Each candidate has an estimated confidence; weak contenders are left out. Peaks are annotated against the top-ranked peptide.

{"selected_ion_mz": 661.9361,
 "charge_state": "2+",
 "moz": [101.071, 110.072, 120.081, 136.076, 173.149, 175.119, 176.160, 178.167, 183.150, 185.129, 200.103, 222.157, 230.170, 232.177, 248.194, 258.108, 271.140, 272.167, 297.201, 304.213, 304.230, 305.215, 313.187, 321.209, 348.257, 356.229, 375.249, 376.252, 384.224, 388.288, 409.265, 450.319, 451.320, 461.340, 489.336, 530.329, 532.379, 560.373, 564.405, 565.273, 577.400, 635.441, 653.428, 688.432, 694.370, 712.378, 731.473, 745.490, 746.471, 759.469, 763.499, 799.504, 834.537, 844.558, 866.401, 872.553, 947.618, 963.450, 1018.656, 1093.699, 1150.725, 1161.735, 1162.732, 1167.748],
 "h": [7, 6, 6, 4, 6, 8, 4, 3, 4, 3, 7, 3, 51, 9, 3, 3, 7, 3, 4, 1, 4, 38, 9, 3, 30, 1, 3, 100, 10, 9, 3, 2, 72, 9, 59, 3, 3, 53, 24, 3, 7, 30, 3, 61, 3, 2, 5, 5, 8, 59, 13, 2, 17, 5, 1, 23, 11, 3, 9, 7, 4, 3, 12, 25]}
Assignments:
451.320,y1
564.405,y2
635.441,y3
763.499,y4
834.537,y5
947.618,y6
376.252,b1
489.336,b2
560.373,b3
688.432,b4
759.469,b5
872.553,b6
745.490,y4-H2O
746.471,y4-NH3
348.257,a1
461.340,a2
532.379,a3
731.473,a5
844.558,a6
653.428,precursor-NH3^2
185.129,int(LA)
200.103,int(AQ)
271.140,int(AQA)
313.187,int(LAQ)
384.224,int(LAQA)
101.071,imm. Q
305.215,whole tag
Proposed peptide: (+304.21)-ALAQAIK(+304.21) (confidence 0.75) / (+304.21)-ALAQALK(+304.21) (confidence 0.20)
I/L variants: identical fragment masses.

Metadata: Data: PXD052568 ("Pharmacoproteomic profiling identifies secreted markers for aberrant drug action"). Source species: Homo sapiens. Secretome or cell samples prepared by SP3 with trypsin/LysC digestion, TMT or TMTpro labelling, and high-pH reversed-phase fractionation. Nano-LC C18 (50 cm) separation, data-dependent HCD on Q Exactive or Orbitrap Fusion Lumos. Experimental condition: strain: HepaRG. Cleavage enzyme: trypsin.